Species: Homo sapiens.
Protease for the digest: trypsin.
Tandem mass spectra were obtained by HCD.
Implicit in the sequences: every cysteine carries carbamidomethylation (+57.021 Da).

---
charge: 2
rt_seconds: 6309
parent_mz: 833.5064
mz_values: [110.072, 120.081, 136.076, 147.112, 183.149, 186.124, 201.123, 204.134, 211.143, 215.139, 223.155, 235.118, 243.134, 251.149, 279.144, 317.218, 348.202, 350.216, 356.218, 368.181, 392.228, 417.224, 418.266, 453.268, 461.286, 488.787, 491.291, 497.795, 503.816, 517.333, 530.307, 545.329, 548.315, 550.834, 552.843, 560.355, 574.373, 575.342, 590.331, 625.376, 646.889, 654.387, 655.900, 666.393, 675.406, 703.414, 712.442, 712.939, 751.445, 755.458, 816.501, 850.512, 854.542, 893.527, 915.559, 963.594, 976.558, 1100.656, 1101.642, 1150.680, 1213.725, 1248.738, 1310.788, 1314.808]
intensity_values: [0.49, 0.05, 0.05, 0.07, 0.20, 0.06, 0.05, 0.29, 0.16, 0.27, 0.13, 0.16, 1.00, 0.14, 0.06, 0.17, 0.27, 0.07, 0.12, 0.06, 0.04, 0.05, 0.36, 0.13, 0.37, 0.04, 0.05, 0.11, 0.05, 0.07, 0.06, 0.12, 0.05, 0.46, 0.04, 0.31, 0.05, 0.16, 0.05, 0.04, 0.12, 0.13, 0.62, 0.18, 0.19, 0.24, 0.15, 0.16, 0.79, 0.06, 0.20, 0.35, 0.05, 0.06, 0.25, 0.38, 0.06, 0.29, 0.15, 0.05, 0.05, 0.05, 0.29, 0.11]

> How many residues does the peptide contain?
Its length is 15 residues.

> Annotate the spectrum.
- 147.112: y1
- 204.134: y2
- 317.218: y3
- 418.266: y4
- 517.333: y5
- 654.387: y6
- 751.445: y7
- 850.512: y8
- 963.594: y9
- 1100.656: y10
- 550.834: y10++
- 1213.725: y11
- 1310.788: y12
- 655.900: y12++
- 712.442: y13++
- 243.134: b2
- 356.218: b3
- 453.268: b4
- 703.414: b6
- 816.501: b7
- 915.559: b8
- 575.342: b10++
- 1248.738: b11
- 675.406: b12++
- 186.124: y2-H2O
- 646.889: y12-H2O++
- 666.393: b12-H2O++
- 215.139: a2
- 183.149: int IP-CO
- 201.123: int VT
- 211.143: int IP
- 223.155: int IH-CO
- 235.118: int PH
- 251.149: int IH
- 348.202: int PIH
- 350.216: int HIV
- 461.286: int IPIH
- 548.315: int PHVTI
- 560.355: int PIHIV
- 110.072: immonium H
- 712.939: y13++ 13C

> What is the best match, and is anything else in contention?
IEIPIHIVPHVTIGK (very strong, 99%)

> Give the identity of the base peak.
Identity of m/z 243.134: b2 - the first 2 residues (IE), charge 1+.

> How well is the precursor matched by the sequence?
Using the theoretical m/z of 833.5062, one obtains an error of +0.3 ppm.

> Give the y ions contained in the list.
y1, y2, y3, y4, y5, y6, y7, y8, y9, y10, y11, y12 and y13.

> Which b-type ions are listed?
b2, b3, b4, b6, b7, b8, b10, b11 and b12.